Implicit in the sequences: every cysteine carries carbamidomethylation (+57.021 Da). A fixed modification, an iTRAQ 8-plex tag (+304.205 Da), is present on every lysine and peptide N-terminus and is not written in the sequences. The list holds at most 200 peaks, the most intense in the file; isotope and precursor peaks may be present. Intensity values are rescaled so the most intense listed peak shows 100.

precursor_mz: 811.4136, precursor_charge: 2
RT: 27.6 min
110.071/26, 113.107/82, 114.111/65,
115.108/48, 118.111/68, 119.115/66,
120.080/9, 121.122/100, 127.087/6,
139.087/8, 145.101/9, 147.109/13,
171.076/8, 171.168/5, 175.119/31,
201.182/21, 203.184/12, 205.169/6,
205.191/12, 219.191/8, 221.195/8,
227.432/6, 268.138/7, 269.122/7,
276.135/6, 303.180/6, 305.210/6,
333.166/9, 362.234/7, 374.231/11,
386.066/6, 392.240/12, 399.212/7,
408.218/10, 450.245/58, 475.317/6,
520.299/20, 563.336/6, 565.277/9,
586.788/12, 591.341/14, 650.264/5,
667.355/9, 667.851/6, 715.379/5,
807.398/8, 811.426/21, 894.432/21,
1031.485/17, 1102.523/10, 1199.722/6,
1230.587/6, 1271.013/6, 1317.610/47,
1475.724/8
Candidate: SQAHSLEDFQR
Probability: 99%
Next best: nothing close
Mods: only the fixed ones
Monoisotopic mass: 1620.8163 Da
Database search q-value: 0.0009
Protein: 3-hydroxyacyl-CoA dehydrogenase type-2 (HSD17B10, A0A452F0G2)
Location: 106-116
Observed mass: 1620.813 Da
Order not shown by the fragments: L6-E7
Peaks accounted for:
110.071 → immonium H
113.107 → tag reporter
114.111 → tag reporter
115.108 → tag reporter
118.111 → tag reporter
119.115 → tag reporter
121.122 → tag reporter
175.119 → y1
276.135 → internal-FQ
303.180 → y2
305.210 → tag ion
392.240 → b1
399.212 → b5-H2O 2+
408.218 → b5 2+
450.245 → y3
520.299 → b2
563.336 → a3
565.277 → y4
586.788 → b8 2+
591.341 → b3
807.398 → y6
894.432 → y7
1031.485 → y8
1102.523 → y9
1230.587 → y10

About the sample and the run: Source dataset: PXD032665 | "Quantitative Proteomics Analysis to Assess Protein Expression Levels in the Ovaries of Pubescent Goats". This one is from Capra hircus. The sample: strain: Anhui white goat; material: ovary; itraq mix: prepubertal and pubertal ovaries. Peptides were produced with trypsin as the protease. Spectra from Q Exactive HF.